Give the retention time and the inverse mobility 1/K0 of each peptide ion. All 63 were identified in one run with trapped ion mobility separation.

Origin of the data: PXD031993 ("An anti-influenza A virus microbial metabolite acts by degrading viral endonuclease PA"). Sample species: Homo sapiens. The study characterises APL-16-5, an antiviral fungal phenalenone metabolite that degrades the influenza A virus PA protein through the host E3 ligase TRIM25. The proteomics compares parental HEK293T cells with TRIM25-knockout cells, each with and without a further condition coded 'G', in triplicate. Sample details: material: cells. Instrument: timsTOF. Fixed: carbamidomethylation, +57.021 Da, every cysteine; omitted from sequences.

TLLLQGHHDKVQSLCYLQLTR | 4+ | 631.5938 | 47.4 min | 0.900
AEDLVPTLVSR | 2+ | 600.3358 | 49.3 min | 0.930
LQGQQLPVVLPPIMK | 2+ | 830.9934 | 76.0 min | 1.087
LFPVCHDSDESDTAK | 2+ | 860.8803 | 21.0 min | 1.132
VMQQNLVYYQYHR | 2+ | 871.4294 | 33.7 min | 1.132
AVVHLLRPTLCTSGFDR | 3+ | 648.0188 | 43.6 min | 0.892
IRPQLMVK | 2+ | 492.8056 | 21.3 min | 0.866
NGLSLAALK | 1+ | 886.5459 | 47.1 min | 1.151
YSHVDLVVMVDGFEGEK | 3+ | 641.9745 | 65.5 min | 0.868
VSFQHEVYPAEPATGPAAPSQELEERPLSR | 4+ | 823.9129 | 44.5 min | 1.077
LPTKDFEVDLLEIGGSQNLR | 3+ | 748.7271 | 72.5 min | 0.927
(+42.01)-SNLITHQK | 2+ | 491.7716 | 9.5 min | 0.852
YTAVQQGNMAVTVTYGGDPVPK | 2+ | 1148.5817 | 48.9 min | 1.273
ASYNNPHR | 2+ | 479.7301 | 6.5 min | 0.830
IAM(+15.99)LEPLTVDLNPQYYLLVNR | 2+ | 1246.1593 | 85.3 min | 1.336
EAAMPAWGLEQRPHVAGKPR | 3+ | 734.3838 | 29.7 min | 0.984
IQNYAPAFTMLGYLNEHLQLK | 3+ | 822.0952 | 84.8 min | 1.088
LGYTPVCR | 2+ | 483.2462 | 21.2 min | 0.830
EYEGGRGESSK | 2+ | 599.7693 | 4.9 min | 0.878
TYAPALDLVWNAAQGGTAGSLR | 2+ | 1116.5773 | 80.6 min | 1.253
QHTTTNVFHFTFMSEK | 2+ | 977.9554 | 49.1 min | 1.192
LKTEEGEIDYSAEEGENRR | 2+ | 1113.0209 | 17.8 min | 1.224
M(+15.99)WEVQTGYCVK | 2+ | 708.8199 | 37.4 min | 0.990
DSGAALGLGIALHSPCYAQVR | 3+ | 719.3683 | 61.1 min | 1.001
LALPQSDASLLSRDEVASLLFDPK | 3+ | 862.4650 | 81.4 min | 1.004
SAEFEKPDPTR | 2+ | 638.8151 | 12.1 min | 0.922
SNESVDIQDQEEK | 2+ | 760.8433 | 13.9 min | 1.001
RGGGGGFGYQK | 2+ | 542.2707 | 7.9 min | 0.881
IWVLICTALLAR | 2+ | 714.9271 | 85.3 min | 1.012
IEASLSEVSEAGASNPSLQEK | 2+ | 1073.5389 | 41.7 min | 1.214
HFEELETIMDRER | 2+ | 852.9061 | 43.5 min | 1.125
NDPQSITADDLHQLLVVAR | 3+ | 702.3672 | 69.4 min | 0.922
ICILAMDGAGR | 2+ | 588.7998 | 47.8 min | 0.891
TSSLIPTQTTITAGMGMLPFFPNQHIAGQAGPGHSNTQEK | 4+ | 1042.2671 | 78.8 min | 1.177
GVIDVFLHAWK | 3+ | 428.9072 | 80.0 min | 0.797
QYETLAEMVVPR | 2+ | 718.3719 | 60.3 min | 0.983
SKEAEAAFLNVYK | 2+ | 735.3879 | 38.8 min | 1.016
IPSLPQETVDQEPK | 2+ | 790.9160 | 25.6 min | 1.132
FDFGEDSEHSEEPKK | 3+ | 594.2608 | 18.0 min | 0.845
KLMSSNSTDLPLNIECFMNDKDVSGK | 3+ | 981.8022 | 66.1 min | 1.048
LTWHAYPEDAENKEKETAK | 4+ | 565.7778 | 19.7 min | 0.854
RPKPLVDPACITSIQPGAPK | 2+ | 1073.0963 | 41.4 min | 1.234
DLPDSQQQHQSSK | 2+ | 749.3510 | 7.1 min | 1.013
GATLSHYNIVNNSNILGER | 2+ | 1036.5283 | 45.3 min | 1.224
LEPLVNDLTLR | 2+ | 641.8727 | 61.3 min | 0.953
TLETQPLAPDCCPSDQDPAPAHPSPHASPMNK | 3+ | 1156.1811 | 30.3 min | 1.082
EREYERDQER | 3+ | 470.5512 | 6.4 min | 0.775
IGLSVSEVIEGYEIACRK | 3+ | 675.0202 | 71.3 min | 0.930
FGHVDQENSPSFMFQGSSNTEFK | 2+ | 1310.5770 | 51.3 min | 1.324
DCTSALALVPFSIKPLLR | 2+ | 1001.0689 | 84.2 min | 1.232
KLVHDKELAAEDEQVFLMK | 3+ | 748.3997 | 38.0 min | 0.941
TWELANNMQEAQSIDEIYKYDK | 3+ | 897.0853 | 64.9 min | 1.119
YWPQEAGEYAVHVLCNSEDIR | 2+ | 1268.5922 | 72.8 min | 1.338
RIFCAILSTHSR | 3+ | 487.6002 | 27.9 min | 0.805
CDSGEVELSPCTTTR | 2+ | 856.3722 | 25.1 min | 1.066
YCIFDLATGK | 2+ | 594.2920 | 61.6 min | 0.915
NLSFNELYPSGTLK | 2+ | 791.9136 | 61.1 min | 1.057
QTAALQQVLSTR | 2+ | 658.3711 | 41.3 min | 0.974
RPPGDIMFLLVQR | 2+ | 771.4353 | 70.0 min | 1.053
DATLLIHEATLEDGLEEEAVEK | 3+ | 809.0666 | 67.9 min | 0.944
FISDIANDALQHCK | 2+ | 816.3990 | 42.7 min | 1.148
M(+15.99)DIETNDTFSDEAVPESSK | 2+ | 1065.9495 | 34.4 min | 1.186
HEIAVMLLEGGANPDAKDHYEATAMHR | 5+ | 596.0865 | 42.3 min | 0.897